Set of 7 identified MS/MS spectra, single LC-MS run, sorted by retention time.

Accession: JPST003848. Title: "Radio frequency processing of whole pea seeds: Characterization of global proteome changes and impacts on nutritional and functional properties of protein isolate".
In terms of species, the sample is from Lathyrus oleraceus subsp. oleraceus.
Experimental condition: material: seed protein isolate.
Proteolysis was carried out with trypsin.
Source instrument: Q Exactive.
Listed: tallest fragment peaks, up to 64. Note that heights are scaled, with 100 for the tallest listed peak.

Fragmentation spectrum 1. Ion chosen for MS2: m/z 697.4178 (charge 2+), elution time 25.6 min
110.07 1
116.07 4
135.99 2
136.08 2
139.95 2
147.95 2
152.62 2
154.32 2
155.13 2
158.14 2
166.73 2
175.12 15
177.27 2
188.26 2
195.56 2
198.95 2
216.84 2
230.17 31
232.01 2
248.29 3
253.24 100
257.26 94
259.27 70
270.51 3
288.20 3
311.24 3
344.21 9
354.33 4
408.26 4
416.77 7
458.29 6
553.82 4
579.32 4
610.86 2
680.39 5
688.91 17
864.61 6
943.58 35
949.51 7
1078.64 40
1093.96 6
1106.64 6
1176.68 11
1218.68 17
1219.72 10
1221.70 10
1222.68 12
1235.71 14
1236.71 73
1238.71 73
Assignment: [TMT6plex]-NK[TMT6plex]NQYLR
Match probability: 90%
Peak labels: 136.08 [imm. Y], 175.12 [y1], 230.17 [tag ion], 288.20 [y2], 344.21 [b1], 553.82 [b5++], 579.32 [y4], 688.91 [parent-NH3++], 943.58 [b4], 1078.64 [a5], 1106.64 [b5], 1219.72 [b6]

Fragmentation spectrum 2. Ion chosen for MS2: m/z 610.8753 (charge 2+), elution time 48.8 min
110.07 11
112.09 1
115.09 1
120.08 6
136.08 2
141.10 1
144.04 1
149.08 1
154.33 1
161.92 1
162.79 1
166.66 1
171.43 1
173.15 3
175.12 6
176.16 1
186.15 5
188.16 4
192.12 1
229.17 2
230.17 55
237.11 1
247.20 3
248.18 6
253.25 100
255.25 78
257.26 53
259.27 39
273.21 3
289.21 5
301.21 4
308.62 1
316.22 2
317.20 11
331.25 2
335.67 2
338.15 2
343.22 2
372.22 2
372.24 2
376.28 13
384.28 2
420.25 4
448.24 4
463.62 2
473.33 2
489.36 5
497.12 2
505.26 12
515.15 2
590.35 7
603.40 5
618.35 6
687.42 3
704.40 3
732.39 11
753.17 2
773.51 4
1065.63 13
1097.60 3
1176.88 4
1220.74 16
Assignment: [TMT6plex]-SMGINLK[TMT6plex]
Match probability: 90%
Peak labels: 230.17 [tag ion], 289.21 [a1], 317.20 [b1], 376.28 [y1], 420.25 [a2], 448.24 [b2], 489.36 [y2], 505.26 [b3], 590.35 [a4], 603.40 [y3], 618.35 [b4], 704.40 [a5], 732.39 [b5], 773.51 [y5], 1220.74 [parent]

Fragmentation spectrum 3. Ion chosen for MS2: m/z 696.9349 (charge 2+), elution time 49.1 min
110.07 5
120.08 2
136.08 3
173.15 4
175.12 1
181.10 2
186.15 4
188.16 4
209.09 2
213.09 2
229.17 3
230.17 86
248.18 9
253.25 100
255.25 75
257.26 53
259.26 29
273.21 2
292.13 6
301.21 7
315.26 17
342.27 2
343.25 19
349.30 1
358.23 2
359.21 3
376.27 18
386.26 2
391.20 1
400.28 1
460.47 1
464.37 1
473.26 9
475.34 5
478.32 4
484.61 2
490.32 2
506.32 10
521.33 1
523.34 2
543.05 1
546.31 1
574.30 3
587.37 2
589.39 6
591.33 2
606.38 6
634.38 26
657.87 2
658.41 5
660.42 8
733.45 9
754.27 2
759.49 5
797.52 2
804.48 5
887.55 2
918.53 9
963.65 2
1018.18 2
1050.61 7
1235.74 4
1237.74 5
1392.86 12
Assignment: [TMT6plex]-IYQVANVK[TMT6plex]
Match probability: 99%
Peak labels: 136.08 [imm. Y], 230.17 [tag ion], 315.26 [a1], 343.25 [b1], 376.27 [y1], 391.20 [internal-YQV], 475.34 [y2], 478.32 [a2], 506.32 [b2], 589.39 [y3], 606.38 [a3], 634.38 [b3], 660.42 [y4], 733.45 [b4], 759.49 [y5], 804.48 [b5], 887.55 [y6], 918.53 [b6], 1050.61 [y7], 1392.86 [parent]

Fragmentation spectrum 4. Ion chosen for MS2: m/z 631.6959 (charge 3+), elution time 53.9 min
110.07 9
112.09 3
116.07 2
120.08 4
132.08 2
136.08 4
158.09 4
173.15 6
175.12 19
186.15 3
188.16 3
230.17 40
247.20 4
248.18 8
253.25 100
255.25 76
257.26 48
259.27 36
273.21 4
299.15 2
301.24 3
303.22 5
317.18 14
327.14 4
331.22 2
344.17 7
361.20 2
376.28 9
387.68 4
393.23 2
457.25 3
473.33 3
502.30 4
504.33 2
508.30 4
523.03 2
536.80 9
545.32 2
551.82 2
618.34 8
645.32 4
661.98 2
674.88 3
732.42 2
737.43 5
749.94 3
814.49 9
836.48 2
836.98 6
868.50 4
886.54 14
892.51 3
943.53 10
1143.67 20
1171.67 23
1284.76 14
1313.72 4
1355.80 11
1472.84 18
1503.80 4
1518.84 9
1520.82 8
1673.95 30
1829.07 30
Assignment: [TMT6plex]-TM[Oxidation]K[TMT6plex]DEGVIALWR
Match probability: 90%
Peak labels: 112.09 [imm. R-NH3], 158.09 [y1-NH3], 175.12 [y1], 230.17 [tag ion], 303.22 [a1], 331.22 [b1], 344.17 [y2-NH3], 361.20 [y2], 457.25 [y3-NH3], 545.32 [y4], 618.34 [b7++], 674.88 [b8++], 814.49 [y7], 886.54 [b4-CH4SO], 943.53 [y8], 1171.67 [b7-CH4SO], 1284.76 [b8-CH4SO], 1355.80 [b9-CH4SO]

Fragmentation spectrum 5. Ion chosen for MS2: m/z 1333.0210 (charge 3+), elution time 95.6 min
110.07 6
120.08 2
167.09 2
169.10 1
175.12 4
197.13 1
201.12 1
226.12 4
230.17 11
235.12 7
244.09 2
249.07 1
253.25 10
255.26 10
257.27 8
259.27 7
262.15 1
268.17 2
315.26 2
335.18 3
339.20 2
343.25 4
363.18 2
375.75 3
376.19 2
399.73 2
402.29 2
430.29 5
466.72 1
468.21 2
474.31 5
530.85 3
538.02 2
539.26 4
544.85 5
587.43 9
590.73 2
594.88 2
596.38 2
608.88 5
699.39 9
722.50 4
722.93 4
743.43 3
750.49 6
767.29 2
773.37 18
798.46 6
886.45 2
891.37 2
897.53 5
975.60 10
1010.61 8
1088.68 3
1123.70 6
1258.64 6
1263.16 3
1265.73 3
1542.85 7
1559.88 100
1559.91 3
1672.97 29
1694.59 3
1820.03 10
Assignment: [+229.1629]-K[+229.1629]YPQLQDLDLFVSC[+45.9877]VEINEGALMLPHYNSR
Match probability: 90%
Peak labels: 110.07 [imm. H], 120.08 [imm. F], 175.12 [y1], 226.12 [internal-PQ], 230.17 [tag ion], 235.12 [internal-PH], 244.09 [internal-QD], 249.07 [internal-C[+45.9877]V], 262.15 [y2], 339.20 [internal-PQL], 375.75 [b2++], 376.19 [y3], 539.26 [y4], 544.85 [b5++], 587.43 [b1], 608.88 [b6++], 722.50 [a2], 722.93 [b8++], 750.49 [b2], 773.37 [y6], 886.45 [y7], 975.60 [b4], 1088.68 [b5], 1258.64 [y11], 1542.85 [b9-NH3], 1559.88 [b9], 1672.97 [b10], 1820.03 [b11]

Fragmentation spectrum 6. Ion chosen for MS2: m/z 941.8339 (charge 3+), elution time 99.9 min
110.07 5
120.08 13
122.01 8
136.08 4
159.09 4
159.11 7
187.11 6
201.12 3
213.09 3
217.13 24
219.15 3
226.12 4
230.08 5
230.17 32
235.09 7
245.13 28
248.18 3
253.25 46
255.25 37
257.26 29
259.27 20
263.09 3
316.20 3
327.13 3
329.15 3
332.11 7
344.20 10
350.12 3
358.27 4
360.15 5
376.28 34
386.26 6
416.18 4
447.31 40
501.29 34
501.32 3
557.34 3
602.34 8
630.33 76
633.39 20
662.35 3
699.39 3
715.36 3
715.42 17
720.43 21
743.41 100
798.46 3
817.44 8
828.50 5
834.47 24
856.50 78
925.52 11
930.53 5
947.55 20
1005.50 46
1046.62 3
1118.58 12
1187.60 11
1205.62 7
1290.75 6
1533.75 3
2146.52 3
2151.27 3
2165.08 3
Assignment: [+229.1629]-GVDEIIC[+45.9877]ISVNDPFVLNSWAK[+229.1629]
Match probability: 90%
Peak labels: 120.08 [imm. F], 159.09 [imm. W], 159.11 [internal-SV-CO], 187.11 [internal-SV], 201.12 [internal-IS], 213.09 [internal-DP], 217.13 [internal-PF-CO], 230.08 [internal-ND], 230.17 [tag ion], 235.09 [internal-IC[+45.9877]-CO], 245.13 [internal-PF], 263.09 [internal-IC[+45.9877]], 327.13 [internal-NDP], 329.15 [internal-VND], 332.11 [internal-C[+45.9877]IS-H2O], 344.20 [internal-PFV], 350.12 [internal-C[+45.9877]IS], 358.27 [a2], 360.15 [internal-DPF], 376.28 [y1], 386.26 [b2], 416.18 [internal-SVND], 447.31 [y2], 501.29 [b3], 602.34 [a4], 630.33 [b4], 633.39 [y3], 715.42 [a5], 720.43 [y4], 743.41 [b5], 817.44 [y5-NH3], 828.50 [a6], 834.47 [y5], 856.50 [b6], 930.53 [y6-NH3], 947.55 [y6], 1005.50 [b7], 1046.62 [y7], 1118.58 [b8], 1187.60 [b9-H2O], 1205.62 [b9], 1290.75 [y9], 1533.75 [b12]

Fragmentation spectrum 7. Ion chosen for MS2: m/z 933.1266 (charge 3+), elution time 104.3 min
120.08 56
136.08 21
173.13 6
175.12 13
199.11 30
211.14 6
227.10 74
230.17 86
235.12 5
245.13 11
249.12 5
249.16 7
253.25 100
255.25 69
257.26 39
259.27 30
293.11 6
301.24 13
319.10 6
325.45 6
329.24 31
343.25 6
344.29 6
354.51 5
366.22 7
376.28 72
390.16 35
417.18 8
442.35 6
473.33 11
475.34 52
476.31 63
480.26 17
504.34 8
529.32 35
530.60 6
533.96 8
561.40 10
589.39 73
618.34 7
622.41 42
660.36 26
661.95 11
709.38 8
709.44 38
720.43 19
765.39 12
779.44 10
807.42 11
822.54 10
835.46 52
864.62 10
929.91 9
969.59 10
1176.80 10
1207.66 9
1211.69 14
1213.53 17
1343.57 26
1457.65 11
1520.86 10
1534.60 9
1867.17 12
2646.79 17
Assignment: [+229.1629]-VFIMDNC[+45.9877]DELMPEYLSFVK[+229.1629]
Match probability: 90%
Peak labels: 120.08 [imm. F], 136.08 [imm. Y], 230.17 [tag ion], 301.24 [a1], 329.24 [b1], 376.28 [y1], 390.16 [internal-PEY], 475.34 [y2], 476.31 [b2], 561.40 [a3], 589.39 [b3], 622.41 [y3], 709.44 [y4], 720.43 [b4], 822.54 [y5], 835.46 [b5], 1211.69 [y8], 1213.53 [b8]